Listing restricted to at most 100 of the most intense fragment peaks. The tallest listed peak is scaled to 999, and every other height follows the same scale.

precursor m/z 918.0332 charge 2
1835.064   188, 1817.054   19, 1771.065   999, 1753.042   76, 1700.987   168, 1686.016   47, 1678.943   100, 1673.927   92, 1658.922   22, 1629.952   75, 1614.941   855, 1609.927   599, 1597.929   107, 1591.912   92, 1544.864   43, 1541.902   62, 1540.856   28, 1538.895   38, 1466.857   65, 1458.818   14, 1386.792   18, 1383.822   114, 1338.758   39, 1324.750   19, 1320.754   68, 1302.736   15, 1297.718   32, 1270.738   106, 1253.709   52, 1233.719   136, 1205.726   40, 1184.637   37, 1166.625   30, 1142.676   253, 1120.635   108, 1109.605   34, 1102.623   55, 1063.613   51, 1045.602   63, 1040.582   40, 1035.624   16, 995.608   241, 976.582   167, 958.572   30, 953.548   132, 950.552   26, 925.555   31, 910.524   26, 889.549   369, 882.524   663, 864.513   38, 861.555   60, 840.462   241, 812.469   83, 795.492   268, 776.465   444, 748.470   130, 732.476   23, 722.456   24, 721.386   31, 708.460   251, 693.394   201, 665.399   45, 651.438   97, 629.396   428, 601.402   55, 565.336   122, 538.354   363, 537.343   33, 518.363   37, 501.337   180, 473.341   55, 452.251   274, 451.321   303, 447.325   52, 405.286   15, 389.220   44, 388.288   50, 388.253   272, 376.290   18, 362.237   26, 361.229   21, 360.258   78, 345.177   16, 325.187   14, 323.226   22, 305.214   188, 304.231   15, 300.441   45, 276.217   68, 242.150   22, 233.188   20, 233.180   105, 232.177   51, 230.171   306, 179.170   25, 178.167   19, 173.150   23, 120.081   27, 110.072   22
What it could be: {"[TMTpro]-M[Oxidation]LQFISSGLSK[TMTpro]": "99%"}
Chemical formula: C70[13C]14H141N15[15N]4O23S
Precursor error: -0.1 ppm
Protein match: Aconitate hydratase, mitochondrial (ACO2, Q99798)
Position in protein: 107-117
Protein's organism: Homo sapiens
Fragment ions:
120.081 imm F
305.214 tag ion
345.177 internal ISSG
389.220 internal LQF
451.321 y1
452.251 b1
501.337 b2-64
537.343 a2
538.354 y2
565.336 b2
629.396 b3-64
651.438 y3
665.399 a3
693.394 b3
708.460 y4
776.465 b4-64
795.492 y5
812.469 a4
840.462 b4
864.513 y6-18
882.524 y6
889.549 b5-64
925.555 a5
953.548 b5
976.582 b6-64
995.608 y7
1040.582 b6
1063.613 b7-64
1109.605 b7-18
1120.635 b8-64
1142.676 y8
1166.625 b8-18
1184.637 b8
1233.719 b9-64
1253.709 y9-17
1270.738 y9
1297.718 b9
1320.754 b10-64
1383.822 y10
1835.064 parent

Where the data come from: The sample analysed here came from Homo sapiens. Heart tissue reduced/alkylated (TCEP, chloroacetamide), SP3 Lys-C/trypsin digestion, TiO2 then Fe-NTA phosphopeptide enrichment, TMTpro labelling, high-pH reversed-phase fractionation into 12 fractions, nanoLC C18 on Q Exactive HF-X, DDA top15 HCD. Proteolysis was carried out with trypsin. Analysis was carried out on Q Exactive HF-X. Peaks come from MaxQuant's processed lists, in which most multiply charged fragments are given as 1+.